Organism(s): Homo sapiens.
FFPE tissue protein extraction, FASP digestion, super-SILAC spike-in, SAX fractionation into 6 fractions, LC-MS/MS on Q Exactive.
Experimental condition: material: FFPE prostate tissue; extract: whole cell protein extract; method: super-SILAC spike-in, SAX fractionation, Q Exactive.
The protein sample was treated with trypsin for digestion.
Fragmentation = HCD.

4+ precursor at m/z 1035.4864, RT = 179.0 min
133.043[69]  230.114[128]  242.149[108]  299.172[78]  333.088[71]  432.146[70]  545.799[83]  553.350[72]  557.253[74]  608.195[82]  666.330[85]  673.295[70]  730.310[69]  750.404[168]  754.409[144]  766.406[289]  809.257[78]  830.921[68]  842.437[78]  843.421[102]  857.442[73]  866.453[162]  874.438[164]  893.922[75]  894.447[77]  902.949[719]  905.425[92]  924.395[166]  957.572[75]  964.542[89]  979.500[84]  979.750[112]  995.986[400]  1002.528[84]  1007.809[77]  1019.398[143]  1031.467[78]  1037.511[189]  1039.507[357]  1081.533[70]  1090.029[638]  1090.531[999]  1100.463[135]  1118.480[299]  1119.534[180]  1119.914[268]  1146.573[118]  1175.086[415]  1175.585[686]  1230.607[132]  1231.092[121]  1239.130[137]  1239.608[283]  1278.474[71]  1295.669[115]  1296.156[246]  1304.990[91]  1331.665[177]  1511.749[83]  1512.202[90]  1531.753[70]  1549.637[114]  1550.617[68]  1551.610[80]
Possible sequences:
1. STC[+57.0215]SGDSGGPLVC[+57.0215]N[+0.9840]GVLQGITSWGSEPC[+57.0215]ALPERPSLYTK: fair, 65%
2. STC[+57.0215]SGDSGGPLVC[+57.0215]NGVLQ[+0.9840]GITSWGSEPC[+57.0215]ALPERPSLYTK: speculative, 25%
Too few site-determining ions to place the modification firmly.
Taxon: Homo sapiens; Neutral mass: 4137.916 Da
Labelled peaks (best match):
- 545.80: y9^2+
- 766.41: y13^2+
- 830.92: y14^2+
- 874.44: y15^2+
- 902.95: y16^2+
- 995.99: y17^2+
- 1039.51: y18^2+
- 1090.03: y19^2+
- 1146.57: y20^2+
- 1175.09: y21^2+
- 1239.13: y22^2+
- 1295.67: y23^2+
- 1007.81: y27^3+
- 608.20: b6
- 1019.40: b11
- 1118.48: b12
- 1549.64: b16
- 894.45: y16-NH3^2+
- 1081.53: y19-NH3^2+
- 1230.61: y22-NH3^2+
- 1100.46: b12-H2O
- 242.15: internal LQ
- 299.17: internal LQG
- 333.09: internal C[+57.0215]N[+0.9840]G
- 133.04: C(cam) immonium
- 1090.53: y19^2+ M+1
- 1175.59: y21^2+ M+1